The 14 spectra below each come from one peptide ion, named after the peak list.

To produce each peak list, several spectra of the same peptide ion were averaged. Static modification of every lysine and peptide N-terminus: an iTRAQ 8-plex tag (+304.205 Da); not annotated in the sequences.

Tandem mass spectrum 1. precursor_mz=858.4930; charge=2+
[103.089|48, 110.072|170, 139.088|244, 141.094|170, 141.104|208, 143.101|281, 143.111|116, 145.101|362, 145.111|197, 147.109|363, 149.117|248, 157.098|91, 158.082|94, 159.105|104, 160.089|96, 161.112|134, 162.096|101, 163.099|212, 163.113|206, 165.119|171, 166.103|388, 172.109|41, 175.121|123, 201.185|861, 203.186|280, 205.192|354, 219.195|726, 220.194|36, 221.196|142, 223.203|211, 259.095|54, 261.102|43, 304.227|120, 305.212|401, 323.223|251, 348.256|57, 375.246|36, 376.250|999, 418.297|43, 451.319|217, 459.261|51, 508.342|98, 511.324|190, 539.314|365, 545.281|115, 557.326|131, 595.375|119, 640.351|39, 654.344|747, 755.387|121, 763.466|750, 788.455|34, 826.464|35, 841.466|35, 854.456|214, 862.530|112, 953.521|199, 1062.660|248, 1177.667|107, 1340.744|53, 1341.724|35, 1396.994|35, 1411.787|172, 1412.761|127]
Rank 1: AYN(deam)TVVPASGK [firm, 99%]
Peak identities: 305.212 tag ion, 348.256 a1, 376.250 b1, 451.319 y1, 508.342 y2, 511.324 a2, 539.314 b2, 595.375 y3, 654.344 b3, 755.387 b4, 763.466 y5, 826.464 a5, 854.456 b5, 862.530 y6, 953.521 b6, 1062.660 y8, 1177.667 y9, 1340.744 y10

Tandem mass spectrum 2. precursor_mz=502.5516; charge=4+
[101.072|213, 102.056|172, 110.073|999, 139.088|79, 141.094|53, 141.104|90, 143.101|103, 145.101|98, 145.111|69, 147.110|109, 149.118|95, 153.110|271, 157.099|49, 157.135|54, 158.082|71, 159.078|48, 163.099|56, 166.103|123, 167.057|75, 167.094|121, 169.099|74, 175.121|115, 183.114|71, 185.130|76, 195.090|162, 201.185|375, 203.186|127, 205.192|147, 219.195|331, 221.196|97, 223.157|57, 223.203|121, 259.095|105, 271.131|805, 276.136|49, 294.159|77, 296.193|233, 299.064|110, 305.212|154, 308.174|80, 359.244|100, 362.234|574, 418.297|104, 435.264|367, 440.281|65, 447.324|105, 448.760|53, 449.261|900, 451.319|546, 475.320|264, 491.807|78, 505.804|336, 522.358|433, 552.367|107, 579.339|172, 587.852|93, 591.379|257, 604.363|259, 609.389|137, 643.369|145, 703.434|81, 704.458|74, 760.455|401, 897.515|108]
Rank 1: GIEVGHIFQLGTK [firm, 99%]
Peak identities: 101.072 Q immonium, 102.056 E immonium, 110.073 H immonium, 157.099 int. VG, 159.078 int. GT, 167.094 int. GH-CO, 195.090 int. GH, 276.136 int. FQ, 294.159 int. VGH, 296.193 y3-H2O 2+, 305.212 tag ion, 308.174 int. GHI, 362.234 b1, 447.324 a2, 449.261 b6 2+, 451.319 y1, 475.320 b2, 505.804 b7 2+, 552.367 y2, 579.339 b8 2+, 591.379 y3-H2O, 604.363 b3, 609.389 y3, 643.369 b9 2+, 703.434 b4, 704.458 y4-H2O, 760.455 b5, 897.515 b6

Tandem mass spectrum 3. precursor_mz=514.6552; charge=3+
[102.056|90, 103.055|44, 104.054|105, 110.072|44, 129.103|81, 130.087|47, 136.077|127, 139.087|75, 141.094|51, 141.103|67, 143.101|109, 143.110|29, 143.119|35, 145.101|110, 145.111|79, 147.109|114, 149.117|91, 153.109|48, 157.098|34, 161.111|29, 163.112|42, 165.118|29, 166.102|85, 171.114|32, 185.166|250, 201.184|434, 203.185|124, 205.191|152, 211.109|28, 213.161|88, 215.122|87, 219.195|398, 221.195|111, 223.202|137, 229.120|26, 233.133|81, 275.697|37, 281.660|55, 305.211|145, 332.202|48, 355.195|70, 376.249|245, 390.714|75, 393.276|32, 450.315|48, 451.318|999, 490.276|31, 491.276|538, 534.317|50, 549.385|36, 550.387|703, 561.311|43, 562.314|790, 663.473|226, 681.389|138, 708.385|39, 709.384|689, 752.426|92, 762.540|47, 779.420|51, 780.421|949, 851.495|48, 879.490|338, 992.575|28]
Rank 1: ADAFAVIVK [firm, 99%]
Peak identities: 143.119 int. AV-CO, 171.114 int. AV, 185.166 int. VI-CO, 213.161 int. VI, 275.697 y2 2+, 305.211 tag ion, 376.249 b1, 451.318 y1, 491.276 b2, 534.317 a3, 550.387 y2, 562.314 b3, 663.473 y3, 681.389 a4, 709.384 b4, 752.426 a5, 762.540 y4, 780.421 b5, 851.495 a6, 879.490 b6, 992.575 b7

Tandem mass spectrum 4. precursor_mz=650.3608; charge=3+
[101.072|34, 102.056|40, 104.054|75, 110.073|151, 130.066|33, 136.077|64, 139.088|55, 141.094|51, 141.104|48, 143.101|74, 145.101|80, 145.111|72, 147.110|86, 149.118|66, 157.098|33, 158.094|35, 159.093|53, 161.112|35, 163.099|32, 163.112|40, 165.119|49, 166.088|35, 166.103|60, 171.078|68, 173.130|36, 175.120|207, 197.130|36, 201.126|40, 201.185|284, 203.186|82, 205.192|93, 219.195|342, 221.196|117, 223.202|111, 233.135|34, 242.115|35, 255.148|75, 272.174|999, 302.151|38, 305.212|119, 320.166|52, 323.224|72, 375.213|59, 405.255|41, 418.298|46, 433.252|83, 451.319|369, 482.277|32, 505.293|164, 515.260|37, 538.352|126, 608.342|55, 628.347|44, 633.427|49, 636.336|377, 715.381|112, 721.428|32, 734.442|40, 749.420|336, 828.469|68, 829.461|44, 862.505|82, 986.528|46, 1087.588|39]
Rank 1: EAMIITSALSIQDPR [firm, 99%]
Peak identities: 101.072 Q immonium, 102.056 E immonium, 104.054 M immonium, 158.094 y1-NH3, 173.130 int. LS-CO, 175.120 y1, 201.126 int. LS, 255.148 y2-NH3, 272.174 y2, 305.212 tag ion, 505.293 b2, 515.260 y4, 608.342 a3, 628.347 y5, 636.336 b3, 715.381 y6, 721.428 a4, 749.420 b4, 828.469 y7, 829.461 y7 13C, 862.505 b5, 986.528 y9, 1087.588 y10

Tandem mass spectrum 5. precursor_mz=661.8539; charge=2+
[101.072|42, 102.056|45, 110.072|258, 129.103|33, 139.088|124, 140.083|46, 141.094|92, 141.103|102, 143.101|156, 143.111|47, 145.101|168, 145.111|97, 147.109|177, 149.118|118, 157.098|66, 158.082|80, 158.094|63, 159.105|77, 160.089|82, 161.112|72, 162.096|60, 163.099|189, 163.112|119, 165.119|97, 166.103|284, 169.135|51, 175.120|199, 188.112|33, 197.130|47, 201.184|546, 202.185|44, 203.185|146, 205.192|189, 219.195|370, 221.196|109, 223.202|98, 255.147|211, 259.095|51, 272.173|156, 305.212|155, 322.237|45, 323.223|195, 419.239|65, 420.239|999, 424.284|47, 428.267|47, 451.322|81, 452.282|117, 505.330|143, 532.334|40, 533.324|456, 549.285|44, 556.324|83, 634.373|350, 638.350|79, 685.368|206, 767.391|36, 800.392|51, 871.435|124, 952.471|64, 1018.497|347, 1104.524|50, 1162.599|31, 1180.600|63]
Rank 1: FADEQGVPR [firm, 99%]
Peak identities: 101.072 Q immonium, 102.056 E immonium, 158.094 y1-NH3, 175.120 y1, 255.147 y2-NH3, 272.173 y2, 305.212 tag ion, 424.284 a1, 428.267 y4, 452.282 b1, 556.324 y5, 638.350 b3, 685.368 y6, 767.391 b4, 800.392 y7, 871.435 y8, 952.471 b6

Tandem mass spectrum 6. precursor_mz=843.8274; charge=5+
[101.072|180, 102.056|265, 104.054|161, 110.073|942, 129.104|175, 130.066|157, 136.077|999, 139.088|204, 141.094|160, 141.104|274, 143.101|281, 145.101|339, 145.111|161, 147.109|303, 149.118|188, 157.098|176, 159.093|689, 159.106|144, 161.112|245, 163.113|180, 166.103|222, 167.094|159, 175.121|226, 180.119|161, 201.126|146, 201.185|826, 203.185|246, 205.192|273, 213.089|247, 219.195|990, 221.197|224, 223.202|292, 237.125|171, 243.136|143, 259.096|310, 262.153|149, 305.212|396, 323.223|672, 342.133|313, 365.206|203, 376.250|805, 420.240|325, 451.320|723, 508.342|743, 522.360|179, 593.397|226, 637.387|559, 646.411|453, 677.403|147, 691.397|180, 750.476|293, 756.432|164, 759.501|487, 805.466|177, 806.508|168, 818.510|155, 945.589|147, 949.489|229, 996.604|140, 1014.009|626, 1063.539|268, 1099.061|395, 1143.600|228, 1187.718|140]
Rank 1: APTADLEDDRPSLPDEVALGVTYDNIDDYLEGK [good, 90%]
Peak identities: 102.056 E immonium, 136.077 Y immonium, 305.212 tag ion, 342.133 int. PDE, 376.250 b1, 451.320 y1, 508.342 y2, 637.387 y3, 750.476 y4, 949.489 b15 2+, 1014.009 b16 2+, 1063.539 b17 2+, 1099.061 b18 2+, 1143.600 y7

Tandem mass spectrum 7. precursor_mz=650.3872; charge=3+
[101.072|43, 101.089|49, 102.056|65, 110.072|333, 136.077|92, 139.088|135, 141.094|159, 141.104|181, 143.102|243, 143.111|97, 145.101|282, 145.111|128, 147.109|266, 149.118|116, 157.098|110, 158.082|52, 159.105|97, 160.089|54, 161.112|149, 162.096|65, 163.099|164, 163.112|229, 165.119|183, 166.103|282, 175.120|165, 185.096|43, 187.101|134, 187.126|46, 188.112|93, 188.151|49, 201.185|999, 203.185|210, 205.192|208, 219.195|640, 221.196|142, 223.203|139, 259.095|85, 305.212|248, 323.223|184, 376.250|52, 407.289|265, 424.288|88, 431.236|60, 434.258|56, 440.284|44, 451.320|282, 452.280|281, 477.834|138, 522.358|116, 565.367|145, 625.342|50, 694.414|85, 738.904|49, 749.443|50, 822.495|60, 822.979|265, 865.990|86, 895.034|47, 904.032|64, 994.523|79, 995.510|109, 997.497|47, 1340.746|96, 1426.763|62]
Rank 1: FLEEGDKAK [good, 90%]
Peak identities: 102.056 E immonium, 305.212 tag ion, 424.288 a1, 451.320 y1, 452.280 b1, 477.834 y3 2+, 522.358 y2, 565.367 b2, 694.414 b3, 749.443 y8 2+, 995.510 b6

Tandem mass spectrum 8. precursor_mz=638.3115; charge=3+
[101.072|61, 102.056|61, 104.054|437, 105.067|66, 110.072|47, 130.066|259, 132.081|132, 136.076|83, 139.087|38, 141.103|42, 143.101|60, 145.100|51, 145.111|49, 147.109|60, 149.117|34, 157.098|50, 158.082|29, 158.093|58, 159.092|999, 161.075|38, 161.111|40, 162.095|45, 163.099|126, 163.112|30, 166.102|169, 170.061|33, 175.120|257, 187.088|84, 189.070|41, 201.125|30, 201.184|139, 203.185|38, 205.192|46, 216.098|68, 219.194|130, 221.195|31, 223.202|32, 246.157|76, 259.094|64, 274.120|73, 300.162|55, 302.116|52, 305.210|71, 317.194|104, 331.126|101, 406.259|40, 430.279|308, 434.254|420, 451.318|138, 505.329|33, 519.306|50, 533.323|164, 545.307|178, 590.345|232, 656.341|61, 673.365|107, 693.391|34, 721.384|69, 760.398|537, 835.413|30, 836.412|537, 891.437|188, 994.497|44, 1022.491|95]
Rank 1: EVGMDWMSQDLAAR [firm, 99%]
Peak identities: 101.072 Q immonium, 102.056 E immonium, 104.054 M immonium, 157.098 int. VG, 158.093 y1-NH3, 159.092 W immonium, 161.075 int. GM-CO, 175.120 y1, 189.070 int. GM, 216.098 int. SQ, 246.157 y2, 274.120 int. DW-CO, 300.162 y3-NH3, 302.116 int. DW, 305.210 tag ion, 317.194 y3, 331.126 int. SQD, 406.259 a1, 430.279 y4, 434.254 b1, 505.329 a2, 533.323 b2, 545.307 y5, 590.345 b3, 656.341 y6-NH3, 673.365 y6, 693.391 a4, 721.384 b4, 760.398 y7, 836.412 b5, 891.437 y8, 994.497 a6, 1022.491 b6

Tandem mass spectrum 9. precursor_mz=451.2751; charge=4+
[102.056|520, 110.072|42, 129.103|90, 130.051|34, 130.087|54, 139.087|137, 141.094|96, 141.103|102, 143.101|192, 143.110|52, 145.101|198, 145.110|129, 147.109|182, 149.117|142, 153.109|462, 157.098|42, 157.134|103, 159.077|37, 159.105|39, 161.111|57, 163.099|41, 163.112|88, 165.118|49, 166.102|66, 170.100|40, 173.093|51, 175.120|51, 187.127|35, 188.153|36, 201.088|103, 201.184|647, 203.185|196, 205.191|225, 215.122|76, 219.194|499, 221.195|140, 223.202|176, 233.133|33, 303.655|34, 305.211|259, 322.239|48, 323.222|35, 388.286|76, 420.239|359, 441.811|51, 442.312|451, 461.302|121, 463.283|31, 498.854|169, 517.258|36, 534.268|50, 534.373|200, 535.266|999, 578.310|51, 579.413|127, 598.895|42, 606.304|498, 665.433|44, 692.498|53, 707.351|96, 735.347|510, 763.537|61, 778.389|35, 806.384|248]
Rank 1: DDAEALKK [firm, 99%]
Peak identities: 102.056 E immonium, 305.211 tag ion, 420.239 b1, 442.312 y2 2+, 498.854 y3 2+, 517.258 b2-H2O, 534.373 y4 2+, 535.266 b2, 578.310 a3, 598.895 y5 2+, 606.304 b3, 707.351 a4, 735.347 b4, 778.389 a5, 806.384 b5

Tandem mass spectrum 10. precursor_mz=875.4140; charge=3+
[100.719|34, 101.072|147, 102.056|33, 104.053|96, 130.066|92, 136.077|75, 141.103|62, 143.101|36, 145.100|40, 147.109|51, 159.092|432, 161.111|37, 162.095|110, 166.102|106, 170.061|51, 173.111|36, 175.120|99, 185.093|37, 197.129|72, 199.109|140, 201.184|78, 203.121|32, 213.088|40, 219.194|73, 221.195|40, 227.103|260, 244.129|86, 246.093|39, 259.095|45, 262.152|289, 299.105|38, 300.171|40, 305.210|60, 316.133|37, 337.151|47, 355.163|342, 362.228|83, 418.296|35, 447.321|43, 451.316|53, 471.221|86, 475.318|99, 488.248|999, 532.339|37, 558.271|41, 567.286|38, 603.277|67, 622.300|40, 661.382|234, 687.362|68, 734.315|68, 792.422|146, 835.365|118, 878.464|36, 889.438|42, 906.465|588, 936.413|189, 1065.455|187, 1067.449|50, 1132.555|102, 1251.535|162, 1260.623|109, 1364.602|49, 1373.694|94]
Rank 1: GLGEMNPEQLWETTMDPESR [firm, 99%]
Peak identities: 101.072 Q immonium, 102.056 E immonium, 104.053 M immonium, 159.092 W immonium, 175.120 y1, 185.093 int. DP-CO, 199.109 int. PE-CO, 213.088 int. DP, 227.103 int. PE, 246.093 int. MN, 262.152 y2, 300.171 int. LW, 305.210 tag ion, 316.133 int. WE, 337.151 int. PEQ-H2O, 355.163 int. PEQ, 362.228 b1, 447.321 a2, 471.221 y4-NH3, 475.318 b2, 488.248 y4, 532.339 b3, 603.277 y5, 661.382 b4, 734.315 y6, 792.422 b5, 835.365 y7, 878.464 a6, 889.438 b6-NH3, 906.465 b6, 936.413 y8, 1065.455 y9, 1132.555 b8, 1251.535 y10, 1260.623 b9, 1364.602 y11, 1373.694 b10

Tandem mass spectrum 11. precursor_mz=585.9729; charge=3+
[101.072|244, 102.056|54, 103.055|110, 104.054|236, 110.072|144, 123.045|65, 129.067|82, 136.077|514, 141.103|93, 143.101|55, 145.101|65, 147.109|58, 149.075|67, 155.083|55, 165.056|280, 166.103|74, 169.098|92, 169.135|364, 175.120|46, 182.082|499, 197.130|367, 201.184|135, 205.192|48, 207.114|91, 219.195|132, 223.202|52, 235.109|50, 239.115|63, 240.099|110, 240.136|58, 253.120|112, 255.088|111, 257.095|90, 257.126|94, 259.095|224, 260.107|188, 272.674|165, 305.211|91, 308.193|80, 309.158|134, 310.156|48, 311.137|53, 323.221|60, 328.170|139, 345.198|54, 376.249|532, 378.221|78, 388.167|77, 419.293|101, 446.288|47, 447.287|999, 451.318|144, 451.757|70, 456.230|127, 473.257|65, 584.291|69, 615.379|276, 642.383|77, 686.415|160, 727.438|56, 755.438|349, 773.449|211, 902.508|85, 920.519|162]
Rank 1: AAPAASFPVMQQAY [firm, 99%]
Peak identities: 101.072 Q immonium, 104.054 M immonium, 136.077 Y immonium, 141.103 int. AP-CO, 169.098 int. AP, 169.135 int. PV-CO, 182.082 y1, 197.130 int. PV, 235.109 y2-H2O, 240.136 int. APA, 253.120 y2, 257.126 int. QQ, 260.107 int. MQ, 305.211 tag ion, 328.170 int. PVM, 376.249 b1, 388.167 int. MQQ, 419.293 a2, 447.287 b2, 456.230 int. PVMQ, 584.291 int. PVMQQ, 615.379 b4, 686.415 b5, 755.438 b6-H2O, 773.449 b6, 902.508 b7-H2O, 920.519 b7

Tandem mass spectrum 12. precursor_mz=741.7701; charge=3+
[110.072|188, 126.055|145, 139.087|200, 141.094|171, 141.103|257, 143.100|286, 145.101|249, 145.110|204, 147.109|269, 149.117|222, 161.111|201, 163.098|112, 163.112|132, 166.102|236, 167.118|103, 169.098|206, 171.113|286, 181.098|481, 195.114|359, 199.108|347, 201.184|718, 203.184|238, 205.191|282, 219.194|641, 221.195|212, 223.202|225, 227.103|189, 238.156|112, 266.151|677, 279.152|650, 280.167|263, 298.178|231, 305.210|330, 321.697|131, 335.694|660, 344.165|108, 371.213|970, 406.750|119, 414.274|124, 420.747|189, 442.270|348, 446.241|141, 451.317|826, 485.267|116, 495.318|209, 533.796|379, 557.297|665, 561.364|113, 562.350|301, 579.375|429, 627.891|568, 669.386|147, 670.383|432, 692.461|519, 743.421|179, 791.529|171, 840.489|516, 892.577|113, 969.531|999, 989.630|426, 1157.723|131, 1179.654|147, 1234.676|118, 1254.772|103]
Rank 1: HDLAVEPPAPTVLQK [firm, 99%]
Peak identities: 110.072 H immonium, 141.103 int. PA-CO, 167.118 int. PP-CO, 169.098 int. PA, 171.113 int. AV, 181.098 int. PT-H2O, 195.114 int. PP, 199.108 int. PT, 227.103 int. EP, 266.151 int. PPA, 279.152 b2 2+, 280.167 int. PTV-H2O, 298.178 int. PTV, 305.210 tag ion, 335.694 b3 2+, 371.213 b4 2+, 414.274 a1, 420.747 b5 2+, 442.270 b1, 451.317 y1, 485.267 b6 2+, 495.318 y6 2+, 533.796 b7 2+, 557.297 b2, 561.364 y2-H2O, 562.350 y2-NH3, 579.375 y2, 627.891 y9 2+, 670.383 b3, 692.461 y3, 791.529 y4, 840.489 b5, 892.577 y5, 969.531 b6, 989.630 y6, 1157.723 y8, 1234.676 b9, 1254.772 y9

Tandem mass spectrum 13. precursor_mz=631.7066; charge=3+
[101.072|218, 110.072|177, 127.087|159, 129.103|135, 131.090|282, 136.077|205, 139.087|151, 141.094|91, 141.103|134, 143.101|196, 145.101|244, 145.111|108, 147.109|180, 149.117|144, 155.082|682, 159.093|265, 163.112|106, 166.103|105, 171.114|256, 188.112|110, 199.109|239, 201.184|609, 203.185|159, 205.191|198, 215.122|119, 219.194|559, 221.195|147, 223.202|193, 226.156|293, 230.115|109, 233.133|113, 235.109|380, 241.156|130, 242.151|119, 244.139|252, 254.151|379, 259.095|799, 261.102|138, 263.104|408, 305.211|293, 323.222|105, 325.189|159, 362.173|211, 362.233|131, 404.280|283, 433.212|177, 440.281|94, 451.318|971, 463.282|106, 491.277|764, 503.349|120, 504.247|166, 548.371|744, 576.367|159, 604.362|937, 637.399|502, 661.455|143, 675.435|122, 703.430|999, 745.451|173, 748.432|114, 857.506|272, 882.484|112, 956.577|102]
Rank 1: GEIVPGVATQWK [firm, 99%]
Peak identities: 101.072 Q immonium, 159.093 W immonium, 254.151 int. VPG, 305.211 tag ion, 325.189 int. PGVA, 362.233 b1, 451.318 y1, 463.282 a2, 491.277 b2, 576.367 a3, 604.362 b3, 637.399 y2, 675.435 a4, 703.430 b4, 748.432 y3-NH3, 857.506 b6, 956.577 b7

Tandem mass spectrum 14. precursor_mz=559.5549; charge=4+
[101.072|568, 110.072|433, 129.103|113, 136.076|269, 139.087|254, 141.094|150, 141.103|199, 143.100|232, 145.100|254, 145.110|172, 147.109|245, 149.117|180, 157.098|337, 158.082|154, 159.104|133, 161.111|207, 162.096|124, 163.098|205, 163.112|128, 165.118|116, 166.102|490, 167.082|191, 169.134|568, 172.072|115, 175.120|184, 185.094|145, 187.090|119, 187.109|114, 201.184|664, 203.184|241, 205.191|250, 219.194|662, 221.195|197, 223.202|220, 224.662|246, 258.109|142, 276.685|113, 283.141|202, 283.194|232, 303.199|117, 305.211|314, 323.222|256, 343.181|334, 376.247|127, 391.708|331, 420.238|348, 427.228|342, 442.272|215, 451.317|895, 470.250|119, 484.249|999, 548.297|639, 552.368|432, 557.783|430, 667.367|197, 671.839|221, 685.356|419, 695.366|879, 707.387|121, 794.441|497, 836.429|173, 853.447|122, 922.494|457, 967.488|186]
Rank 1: HGGEPANFLDVGGGATK [firm, 99%]
Peak identities: 110.072 H immonium, 172.072 int. GGG, 276.685 y2 2+, 283.141 int. PAN, 303.199 y3-H2O 2+, 305.211 tag ion, 343.181 b4 2+, 391.708 b5 2+, 427.228 b6 2+, 442.272 b1, 451.317 y1, 484.249 b7 2+, 552.368 y2, 557.783 b8 2+, 671.839 b10 2+, 685.356 b4, 853.447 b6, 967.488 b7

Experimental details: The biological material was derived from Escherichia coli. Spectra were acquired by HCD fragmentation.